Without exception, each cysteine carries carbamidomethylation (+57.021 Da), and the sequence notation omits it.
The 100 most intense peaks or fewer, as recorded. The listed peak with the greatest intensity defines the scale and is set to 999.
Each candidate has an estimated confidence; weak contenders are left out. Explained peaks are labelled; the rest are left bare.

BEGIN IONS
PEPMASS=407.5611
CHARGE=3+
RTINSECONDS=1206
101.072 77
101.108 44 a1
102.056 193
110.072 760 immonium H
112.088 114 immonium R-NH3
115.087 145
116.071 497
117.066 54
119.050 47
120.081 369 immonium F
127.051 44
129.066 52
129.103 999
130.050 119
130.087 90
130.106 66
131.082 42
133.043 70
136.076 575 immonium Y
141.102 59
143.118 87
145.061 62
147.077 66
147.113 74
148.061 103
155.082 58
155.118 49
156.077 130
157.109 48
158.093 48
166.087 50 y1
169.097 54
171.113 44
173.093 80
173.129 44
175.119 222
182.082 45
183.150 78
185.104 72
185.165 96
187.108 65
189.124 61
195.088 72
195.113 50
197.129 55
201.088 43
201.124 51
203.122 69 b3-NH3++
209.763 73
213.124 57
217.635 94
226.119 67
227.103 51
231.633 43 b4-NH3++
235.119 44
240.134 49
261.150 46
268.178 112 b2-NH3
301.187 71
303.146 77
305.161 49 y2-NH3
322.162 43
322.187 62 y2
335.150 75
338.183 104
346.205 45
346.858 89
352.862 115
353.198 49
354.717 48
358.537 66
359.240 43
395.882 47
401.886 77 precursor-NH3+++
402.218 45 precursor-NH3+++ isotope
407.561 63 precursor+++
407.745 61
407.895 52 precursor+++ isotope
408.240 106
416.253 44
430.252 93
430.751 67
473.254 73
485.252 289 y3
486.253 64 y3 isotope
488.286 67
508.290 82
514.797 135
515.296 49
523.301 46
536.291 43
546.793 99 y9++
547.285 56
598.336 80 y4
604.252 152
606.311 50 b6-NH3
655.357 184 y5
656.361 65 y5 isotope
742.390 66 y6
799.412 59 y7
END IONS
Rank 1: KRHGSGLYRF - near certain, 99%
Modifications: none
Elemental formula: C55H85N19O13
Theoretical neutral mass: 1219.6574 Da
Bond coverage: 8 of 9

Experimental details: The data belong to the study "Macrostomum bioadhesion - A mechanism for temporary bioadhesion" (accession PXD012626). The specimen is from Macrostomum lignano. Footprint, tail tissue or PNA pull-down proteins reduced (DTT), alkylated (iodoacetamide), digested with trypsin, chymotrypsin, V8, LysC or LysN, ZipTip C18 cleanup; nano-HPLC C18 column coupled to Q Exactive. The digesting enzyme was Lys-N. Instrument: Q Exactive; fragmentation: HCD.